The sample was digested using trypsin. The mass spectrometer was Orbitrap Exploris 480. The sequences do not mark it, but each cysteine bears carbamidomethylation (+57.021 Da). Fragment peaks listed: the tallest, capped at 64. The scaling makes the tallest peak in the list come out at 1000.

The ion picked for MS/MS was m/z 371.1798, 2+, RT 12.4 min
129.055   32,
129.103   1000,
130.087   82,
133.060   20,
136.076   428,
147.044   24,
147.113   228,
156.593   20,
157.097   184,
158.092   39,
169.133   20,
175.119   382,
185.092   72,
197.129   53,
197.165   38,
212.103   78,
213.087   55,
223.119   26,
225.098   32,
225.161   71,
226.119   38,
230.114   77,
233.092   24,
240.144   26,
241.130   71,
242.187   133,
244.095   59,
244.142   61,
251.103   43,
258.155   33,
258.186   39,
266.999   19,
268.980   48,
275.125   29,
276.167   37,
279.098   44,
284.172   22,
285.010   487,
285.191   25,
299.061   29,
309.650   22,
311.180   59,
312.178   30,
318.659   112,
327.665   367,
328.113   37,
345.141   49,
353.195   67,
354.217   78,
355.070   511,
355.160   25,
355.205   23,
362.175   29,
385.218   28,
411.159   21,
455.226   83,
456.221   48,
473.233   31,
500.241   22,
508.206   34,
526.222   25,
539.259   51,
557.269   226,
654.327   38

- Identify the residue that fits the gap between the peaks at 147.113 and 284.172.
  The interval measures 137.059 and matches histidine (H), residue mass 137.059.

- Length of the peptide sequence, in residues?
  Residue count: 7.

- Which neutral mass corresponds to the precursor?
  Evaluating 2 × (m/z − 1.00728) gives 740.345 Da.

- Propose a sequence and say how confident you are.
  SPGESHK
Certainty: high, 95%
Alternatives: none

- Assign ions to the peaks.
  m/z 129.103: y1-H2O
m/z 130.087: y1-NH3
m/z 147.113: y1
m/z 157.097: a2
m/z 185.092: b2
m/z 284.172: y2
m/z 318.659: y6-H2O^2
m/z 327.665: y6^2
m/z 353.195: y3-H2O
m/z 362.175: p-H2O^2
m/z 500.241: y4
m/z 539.259: y5-H2O
m/z 557.269: y5
m/z 654.327: y6